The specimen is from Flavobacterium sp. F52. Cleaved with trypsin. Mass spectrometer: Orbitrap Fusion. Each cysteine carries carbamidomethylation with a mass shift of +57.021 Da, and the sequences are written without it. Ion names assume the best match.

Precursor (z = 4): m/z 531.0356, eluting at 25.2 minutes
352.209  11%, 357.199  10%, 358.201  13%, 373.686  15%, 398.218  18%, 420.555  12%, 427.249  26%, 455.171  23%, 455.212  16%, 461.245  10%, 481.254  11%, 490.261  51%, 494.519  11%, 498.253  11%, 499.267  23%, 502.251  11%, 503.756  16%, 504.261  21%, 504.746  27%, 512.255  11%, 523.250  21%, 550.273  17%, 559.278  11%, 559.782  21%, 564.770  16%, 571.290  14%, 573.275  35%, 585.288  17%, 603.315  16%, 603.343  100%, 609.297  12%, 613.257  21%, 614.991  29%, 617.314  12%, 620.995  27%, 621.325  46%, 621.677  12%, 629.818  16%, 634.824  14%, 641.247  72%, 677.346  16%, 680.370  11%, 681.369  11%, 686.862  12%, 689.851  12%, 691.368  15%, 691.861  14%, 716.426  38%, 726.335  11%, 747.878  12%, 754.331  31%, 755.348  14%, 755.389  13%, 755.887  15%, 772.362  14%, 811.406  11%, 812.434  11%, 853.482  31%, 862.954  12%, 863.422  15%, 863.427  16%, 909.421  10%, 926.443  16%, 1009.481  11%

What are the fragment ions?
490.26 = y4, 603.34 = y5, 716.43 = y6, 853.48 = y7, 427.25 = y7++, 691.37 = y11++, 461.25 = y11+++, 755.39 = y12++, 621.00 = y15+++, 398.22 = b3, 499.27 = b4, 503.76 = b8++, 585.29 = b9++, 634.82 = b10++, 481.25 = b4-H2O, 621.33 = y15+++ isotope, 755.89 = y12++ isotope

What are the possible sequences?
1. FIHTIQHEYVHILNQTK (almost certain, 99%)

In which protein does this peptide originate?
Substrate import-associated zinc metallohydrolase lipoprotein (BB050_03801, A0AAC9GJR1, Flavobacterium anhuiense), residues 157 to 173.

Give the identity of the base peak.
That's y5 at m/z 603.343, in other words the last 5 residues (LNQTK), charge 1+.